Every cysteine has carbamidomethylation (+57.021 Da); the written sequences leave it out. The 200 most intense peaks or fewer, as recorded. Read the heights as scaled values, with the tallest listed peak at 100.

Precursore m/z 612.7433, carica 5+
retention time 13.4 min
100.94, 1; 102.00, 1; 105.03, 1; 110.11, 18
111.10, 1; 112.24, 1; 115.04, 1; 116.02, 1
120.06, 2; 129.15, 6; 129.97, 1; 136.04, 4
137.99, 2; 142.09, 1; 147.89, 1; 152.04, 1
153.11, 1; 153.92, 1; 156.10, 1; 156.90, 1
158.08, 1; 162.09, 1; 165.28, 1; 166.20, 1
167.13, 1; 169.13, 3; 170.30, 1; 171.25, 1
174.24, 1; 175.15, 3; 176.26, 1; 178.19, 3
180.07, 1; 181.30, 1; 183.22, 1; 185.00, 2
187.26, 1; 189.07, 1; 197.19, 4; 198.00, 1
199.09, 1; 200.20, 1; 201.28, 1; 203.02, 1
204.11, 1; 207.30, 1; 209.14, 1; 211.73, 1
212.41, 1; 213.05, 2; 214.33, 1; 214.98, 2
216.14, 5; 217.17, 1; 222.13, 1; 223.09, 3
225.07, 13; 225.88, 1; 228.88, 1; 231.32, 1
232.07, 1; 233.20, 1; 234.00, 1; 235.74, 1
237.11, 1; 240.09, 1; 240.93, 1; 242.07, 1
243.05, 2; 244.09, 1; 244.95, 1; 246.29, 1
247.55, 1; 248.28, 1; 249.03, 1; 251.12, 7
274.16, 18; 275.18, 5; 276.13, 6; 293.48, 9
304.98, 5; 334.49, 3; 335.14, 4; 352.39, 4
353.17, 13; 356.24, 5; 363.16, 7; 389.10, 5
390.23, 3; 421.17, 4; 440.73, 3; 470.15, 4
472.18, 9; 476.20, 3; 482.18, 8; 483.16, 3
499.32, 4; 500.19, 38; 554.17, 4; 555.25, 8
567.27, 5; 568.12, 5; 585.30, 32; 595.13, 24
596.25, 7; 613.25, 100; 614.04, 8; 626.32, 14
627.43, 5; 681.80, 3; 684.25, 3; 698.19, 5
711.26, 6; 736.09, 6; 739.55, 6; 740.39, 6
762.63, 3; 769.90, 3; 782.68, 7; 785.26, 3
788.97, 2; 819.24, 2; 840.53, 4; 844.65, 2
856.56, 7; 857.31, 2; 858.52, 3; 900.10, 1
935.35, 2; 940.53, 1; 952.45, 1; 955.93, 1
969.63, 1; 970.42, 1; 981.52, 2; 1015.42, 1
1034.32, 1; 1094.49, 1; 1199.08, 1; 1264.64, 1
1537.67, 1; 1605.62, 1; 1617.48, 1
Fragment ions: y1 +R at 175.15 | y2 +V at 274.16 | y3 +D at 389.10 | y5 +PV at 585.30 | y8 +ASL at 856.56 | y9 +L at 969.63 | y17(2+) at 940.53 | b5 at 555.25 | b6 +A at 626.32 | b7 +L at 739.55 | b8 +T at 840.53 | b14(2+) at 762.63 | y5-H2O at 567.27 | H immonium at 110.11 | Y immonium at 136.04 | b6 M+1 at 627.43
Suggested sequence: LRDLGALTPDEKLTPLGYHLASLPVDVR
Confidence: near certain, 99%
Runners-up: nothing close
Mods: none
Elemental formula: C138H227N37O41
Intensity explained: 23%
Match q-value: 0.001
Neutral mass: 3058.680 Da
Residues the ladder does not order: L1-G5, P9-E11, K12-T14, P15-H19, A21-L23, P24-V25

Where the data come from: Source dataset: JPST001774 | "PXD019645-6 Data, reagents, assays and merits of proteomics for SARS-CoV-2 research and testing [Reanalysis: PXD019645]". For digestion, trypsin was used. Source instrument: Orbitrap Fusion Lumos. MS2 resolution: low (0.5 m/z tolerance).